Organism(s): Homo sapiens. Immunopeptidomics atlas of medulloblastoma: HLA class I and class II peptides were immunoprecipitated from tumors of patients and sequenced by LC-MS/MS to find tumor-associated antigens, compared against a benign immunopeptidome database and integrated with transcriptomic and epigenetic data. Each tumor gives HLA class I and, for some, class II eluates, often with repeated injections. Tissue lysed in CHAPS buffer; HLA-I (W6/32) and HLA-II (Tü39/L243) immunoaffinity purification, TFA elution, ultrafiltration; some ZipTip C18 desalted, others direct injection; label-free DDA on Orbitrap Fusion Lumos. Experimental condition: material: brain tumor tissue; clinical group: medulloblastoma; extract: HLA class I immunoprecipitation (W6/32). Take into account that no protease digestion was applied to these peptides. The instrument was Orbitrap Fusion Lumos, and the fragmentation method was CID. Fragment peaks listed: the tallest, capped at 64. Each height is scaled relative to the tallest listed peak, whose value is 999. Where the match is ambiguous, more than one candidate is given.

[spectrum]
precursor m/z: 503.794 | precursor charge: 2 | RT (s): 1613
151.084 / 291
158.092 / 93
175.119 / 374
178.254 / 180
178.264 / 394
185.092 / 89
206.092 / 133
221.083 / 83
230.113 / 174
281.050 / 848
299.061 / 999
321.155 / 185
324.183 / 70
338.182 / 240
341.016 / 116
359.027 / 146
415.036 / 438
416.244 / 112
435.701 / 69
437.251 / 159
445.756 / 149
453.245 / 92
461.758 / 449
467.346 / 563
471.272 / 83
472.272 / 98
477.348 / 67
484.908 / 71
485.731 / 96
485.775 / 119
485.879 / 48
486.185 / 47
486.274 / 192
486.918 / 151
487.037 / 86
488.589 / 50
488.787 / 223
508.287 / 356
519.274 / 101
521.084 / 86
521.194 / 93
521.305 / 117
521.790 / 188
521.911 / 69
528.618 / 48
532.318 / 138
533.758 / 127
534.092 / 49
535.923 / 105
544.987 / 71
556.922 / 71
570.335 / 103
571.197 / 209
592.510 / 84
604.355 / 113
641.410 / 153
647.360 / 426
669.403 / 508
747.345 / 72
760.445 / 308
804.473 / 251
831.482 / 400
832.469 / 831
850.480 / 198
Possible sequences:
1. SAALRAVYR, 0.99
Mods: none | Monoisotopic mass: 1005.5720 Da | Explained intensity: 36% | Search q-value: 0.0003 | Protein: Threonylcarbamoyl-AMP synthase (YRDC, Q86U90) | Protein positions: 100-108 | Protein's organism: Homo sapiens | Order not shown by the fragments: S1-A3, L4-R5
Interpreted peaks: 158.092: y1-NH3, 175.119: y1, 230.113: b3, 321.155: y2-NH3, 324.183: y5-NH3(2+), 338.182: y2, 416.244: y7-NH3(2+), 437.251: y3, 508.287: y4, 570.335: b6, 641.410: a7, 647.360: y5-NH3, 669.403: b7, 760.445: y6-NH3, 804.473: a8, 831.482: y7-NH3, 832.469: b8